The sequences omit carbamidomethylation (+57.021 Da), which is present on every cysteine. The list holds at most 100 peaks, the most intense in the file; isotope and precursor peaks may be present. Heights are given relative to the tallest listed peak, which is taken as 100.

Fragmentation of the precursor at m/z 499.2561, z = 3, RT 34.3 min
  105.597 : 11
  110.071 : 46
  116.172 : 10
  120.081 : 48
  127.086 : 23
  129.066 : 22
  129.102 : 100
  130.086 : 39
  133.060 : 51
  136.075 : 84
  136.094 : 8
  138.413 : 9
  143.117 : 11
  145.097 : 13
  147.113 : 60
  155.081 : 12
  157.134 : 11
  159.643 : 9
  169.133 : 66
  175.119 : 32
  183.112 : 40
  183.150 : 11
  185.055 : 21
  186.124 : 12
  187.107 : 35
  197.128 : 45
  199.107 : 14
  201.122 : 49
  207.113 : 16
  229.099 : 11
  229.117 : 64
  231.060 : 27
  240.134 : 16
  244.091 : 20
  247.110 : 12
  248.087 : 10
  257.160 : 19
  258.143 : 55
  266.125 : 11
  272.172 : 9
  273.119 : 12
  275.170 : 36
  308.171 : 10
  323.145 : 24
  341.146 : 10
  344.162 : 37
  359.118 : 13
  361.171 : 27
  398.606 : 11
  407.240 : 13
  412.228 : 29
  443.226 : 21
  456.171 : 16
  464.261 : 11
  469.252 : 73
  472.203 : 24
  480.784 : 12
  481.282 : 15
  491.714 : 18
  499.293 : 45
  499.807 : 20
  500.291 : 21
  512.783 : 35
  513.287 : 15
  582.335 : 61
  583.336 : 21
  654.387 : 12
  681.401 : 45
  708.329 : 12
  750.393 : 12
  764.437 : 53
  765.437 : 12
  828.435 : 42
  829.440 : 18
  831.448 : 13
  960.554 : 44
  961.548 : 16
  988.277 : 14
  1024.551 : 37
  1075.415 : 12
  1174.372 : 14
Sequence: LDDQPVM[Oxidation]VIGHQK
Conf.: 99%
Mods: oxidation on M7 | Molecular formula: C64H106N18O21S | Calculated mass: 1494.7501 Da | Matched intensity: 52% | Bond coverage: 10 of 12 | Observed mass: 1494.746 Da | Residues the ladder does not order: L1-D2, D3-Q4
Fragment assignments: 129.102 [y1-H2O] | 469.252 [y4] | 229.117 [b2] | 582.335 [y5] | 147.113 [y1] | 258.143 [y2-NH3] | 764.437 [y7-CH4SO] | 201.122 [a2] | 110.071 [immonium H] | 681.401 [y6] | 960.554 [y9-CH4SO] | 828.435 [y7] | 130.086 [y1-NH3] | 344.162 [int(PVM[Oxidation])] | 1024.551 [y9] | 275.170 [y2] | 512.783 [y9^2+] | 412.228 [y3] | 472.203 [b4] | 323.145 [int(GHQ)] | 583.336 [y5 isotope] | 257.160 [y2-H2O] | 829.440 [y7 isotope] | 456.171 [int(DDQP)] | 513.287 [y9^2+ isotope] | 407.240 [int(VIGH)] | 359.118 [int(DDQ)] | 765.437 [y7-CH4SO isotope] | 480.784 [y9-CH4SO^2+] | 464.261 [y8^2+] | 341.146 [int(DQP)] | 308.171 [int(IGH)]

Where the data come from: The proteins were cleaved with trypsin. Tandem mass spectra were obtained on Q Exactive by means of HCD fragmentation.